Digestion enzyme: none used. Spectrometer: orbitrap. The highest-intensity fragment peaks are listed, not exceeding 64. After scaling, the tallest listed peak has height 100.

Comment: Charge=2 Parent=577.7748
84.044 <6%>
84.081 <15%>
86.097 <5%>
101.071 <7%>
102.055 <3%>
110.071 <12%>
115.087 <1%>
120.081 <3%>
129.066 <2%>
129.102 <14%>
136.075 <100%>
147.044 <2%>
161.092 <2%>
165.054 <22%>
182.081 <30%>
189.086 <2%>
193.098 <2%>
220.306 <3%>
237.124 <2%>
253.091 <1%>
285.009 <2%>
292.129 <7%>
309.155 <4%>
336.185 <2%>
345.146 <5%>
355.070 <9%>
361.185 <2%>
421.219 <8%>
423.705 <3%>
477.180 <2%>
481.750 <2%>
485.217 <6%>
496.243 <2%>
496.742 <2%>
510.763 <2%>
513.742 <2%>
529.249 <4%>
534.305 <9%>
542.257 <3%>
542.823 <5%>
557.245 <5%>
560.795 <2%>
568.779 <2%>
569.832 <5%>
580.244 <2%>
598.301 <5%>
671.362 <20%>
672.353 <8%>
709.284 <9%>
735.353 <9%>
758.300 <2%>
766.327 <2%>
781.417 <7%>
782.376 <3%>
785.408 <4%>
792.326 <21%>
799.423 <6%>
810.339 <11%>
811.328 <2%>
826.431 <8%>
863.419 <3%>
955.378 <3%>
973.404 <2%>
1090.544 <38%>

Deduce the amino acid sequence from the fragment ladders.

The neutral mass of the precursor (m/z 577.7748, 2+) is 1153.535 Da.

From a start of water plus a proton (19.018), the y ions read from the C-terminal end:
y1 182.081: +163.063 = Y
y3 485.217: +303.136 = possibly M(+15.99) + R
y4 598.301: +113.084 = L/I
y5 735.353: +137.052 = H
y6 863.419: +128.066 = Q
Remainder from the last y ion to MH+: 291.12 = possibly Q + Y

b series, N-terminal residue first, counted from a proton (1.007):
b ion 129.066: +128.059 = possibly Q, or A + G
b ion 292.129: +163.063 = Y
b ion 557.245: +265.116 = possibly H + Q
b ion 826.431: +269.186 = possibly L/I + R
From the final b ion to the full peptide (MH+, water subtracted): 310.10 = possibly M(+15.99) + Y

Given the precursor mass, the b ion at 826.431 and the y ion at 485.217 break bonds that are 156.10 apart: R
Given the precursor mass, the b ion at 826.431 and the y ion at 182.081 break bonds that are 147.04 apart: M(+15.99)

Together the steps give [128.059 Da]YQHLRM[+15.9949]Y, with each open stretch written as its mass. I and L are not distinguished.

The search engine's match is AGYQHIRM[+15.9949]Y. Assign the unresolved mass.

AG accounts for the 128.059 gap (calc. 128.059).
The whole peptide comes to 1153.534 Da, against 1153.535 measured.

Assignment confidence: very strong
What each peak is: 136.08 -> Imm-Y, 182.08 -> y(1)+, 671.36 -> y(5)-CH4SO+, 110.07 -> Imm-H, 735.35 -> y(5)+, 534.31 -> y(4)-CH4SO+, 826.43 -> b(7)+, 421.22 -> y(3)-CH4SO+, 101.07 -> a(2)+, 292.13 -> b(3)+, 485.22 -> y(3)+, 84.04 -> Imm-Q-NH3, 799.42 -> y(6)-CH4SO+, 86.10 -> Imm-L/I, 557.25 -> b(5)+, 598.30 -> y(4)+, 529.25 -> a(5)+, 863.42 -> y(6)+, 542.26 -> y(8)++, 423.71 -> y(6)-NH3++, 129.07 -> b(2)+, 513.74 -> y(7)++